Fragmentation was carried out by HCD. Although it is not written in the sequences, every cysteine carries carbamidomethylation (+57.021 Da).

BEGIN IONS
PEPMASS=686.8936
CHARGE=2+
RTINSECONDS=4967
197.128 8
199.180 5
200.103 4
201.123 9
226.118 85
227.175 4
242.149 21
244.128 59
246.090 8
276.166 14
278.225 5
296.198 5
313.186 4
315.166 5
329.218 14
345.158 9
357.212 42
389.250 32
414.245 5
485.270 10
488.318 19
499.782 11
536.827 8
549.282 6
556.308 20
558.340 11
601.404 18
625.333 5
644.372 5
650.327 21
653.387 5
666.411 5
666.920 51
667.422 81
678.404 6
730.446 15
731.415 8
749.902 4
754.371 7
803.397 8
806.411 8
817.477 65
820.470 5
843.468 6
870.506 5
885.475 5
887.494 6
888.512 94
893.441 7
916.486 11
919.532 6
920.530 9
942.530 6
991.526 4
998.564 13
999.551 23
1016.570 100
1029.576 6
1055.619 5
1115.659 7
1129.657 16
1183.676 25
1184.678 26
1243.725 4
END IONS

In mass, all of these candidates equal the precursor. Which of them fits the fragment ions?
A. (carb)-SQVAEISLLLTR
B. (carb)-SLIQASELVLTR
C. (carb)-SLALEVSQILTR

(carb)-SLIQASELVLTR, candidate B.

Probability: 0.99
Fragment assignments:
199.18,internal-LI-CO
200.10,internal-QA
226.12,b2-H2O
227.18,internal-LI
242.15,internal-IQ
244.13,b2
276.17,y2
313.19,internal-IQA
329.22,a3
357.21,b3
389.25,y3
485.27,b4
488.32,y4
499.78,y9-H2O^2
556.31,b5
601.40,y5
625.33,b6-H2O
730.45,y6
754.37,b7-H2O
817.48,y7
870.51,y8-H2O
888.51,y8
998.56,y9-H2O
999.55,y9-NH3
1016.57,y9
1129.66,y10